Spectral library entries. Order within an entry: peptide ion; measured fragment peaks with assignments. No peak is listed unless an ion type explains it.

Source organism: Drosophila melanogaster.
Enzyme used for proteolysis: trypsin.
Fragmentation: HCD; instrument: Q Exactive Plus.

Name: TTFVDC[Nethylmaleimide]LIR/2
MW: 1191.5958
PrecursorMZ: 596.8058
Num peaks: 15
86.097 58 imm L/I
120.081 100 imm F
175.108 44 a2
175.119 26 y1
185.092 16 b2-H2O
203.103 30 b2
288.203 9 y2
332.161 19 b3-H2O
350.171 5 b3
401.287 5 y3
587.801 3 p-H2O++
629.346 18 y4
744.371 55 y5
843.440 45 y6
990.508 67 y7
Est. probability: 99%

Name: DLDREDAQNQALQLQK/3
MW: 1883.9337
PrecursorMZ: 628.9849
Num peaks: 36
130.086 23 y1-NH3
147.113 36 y1
201.123 81 a2
229.119 19 b2
257.161 14 y2-H2O
258.145 21 y2-NH3
275.171 15 y2
313.187 15 internal QAL
314.146 8 internal AQN
372.662 8 b6++
388.255 37 y3
399.176 7 b7-H2O++
472.211 10 b8++
498.303 8 y4-H2O
499.286 18 y4-NH3
516.314 28 y4
520.718 15 b9-NH3++
529.231 23 b9++
584.748 14 b10-NH3++
593.261 31 b10++
620.267 13 b11-NH3++
700.435 100 y6
744.315 50 b6
811.464 21 y7-NH3
815.352 67 b7
820.404 9 y14-NH3++
820.905 13 y14-NH3++ isotope
828.495 21 y7
828.921 10 y14++
925.506 14 y8-NH3
942.535 29 y8
943.411 70 b8
1057.455 25 b9
1239.524 9 b11-NH3
1256.552 6 b11
1369.635 8 b12
Est. probability: 99%